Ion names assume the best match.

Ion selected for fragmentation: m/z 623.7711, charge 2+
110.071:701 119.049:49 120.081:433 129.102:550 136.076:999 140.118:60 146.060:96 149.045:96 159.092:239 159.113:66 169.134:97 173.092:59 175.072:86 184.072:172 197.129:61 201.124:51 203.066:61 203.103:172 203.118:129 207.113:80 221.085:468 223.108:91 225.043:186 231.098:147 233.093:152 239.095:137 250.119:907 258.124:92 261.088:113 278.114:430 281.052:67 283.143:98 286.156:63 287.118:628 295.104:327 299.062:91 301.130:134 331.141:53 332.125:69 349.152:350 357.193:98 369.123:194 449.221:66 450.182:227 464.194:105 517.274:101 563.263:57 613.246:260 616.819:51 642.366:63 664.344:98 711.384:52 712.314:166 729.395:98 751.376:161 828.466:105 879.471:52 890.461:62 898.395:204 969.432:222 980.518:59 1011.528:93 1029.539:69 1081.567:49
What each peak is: 136.076 = Imm-Y | 250.119 = a2 | 110.071 = Imm-H | 287.118 = y2 | 278.114 = b2 | 349.152 = b3 | 613.246 = y4 | 159.092 = Imm-W | 450.182 = y3 | 969.432 = y7 | 898.395 = y6 | 712.314 = y5 | 301.130 = int(YH) | 261.088 = b2-NH3 | 464.194 = int(YYH) | 357.193 = int(AWV) | 258.124 = int(AW) | 332.125 = b3-NH3 | 449.221 = int(WVY) | 286.156 = int(WV) | 563.263 = int(VYYH) | 331.141 = b3-H2O
ID: NYAWVYYHM (almost certain, 99%)
Mods: none
Elemental formula: C61H75N13O14S
Theoretical neutral mass: 1245.5277 Da
Explained intensity: 53%
Bonds covered: 6 of 8
Order not shown by the fragments: N1-Y2, H8-M9

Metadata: Sample from Homo sapiens. Experimental condition: clinical group: metastatic ovarian cancer; extract: HLA class I immunopeptidome. Digestion enzyme: none used. The measurements used Orbitrap Eclipse as the mass spectrometer and HCD for fragmentation.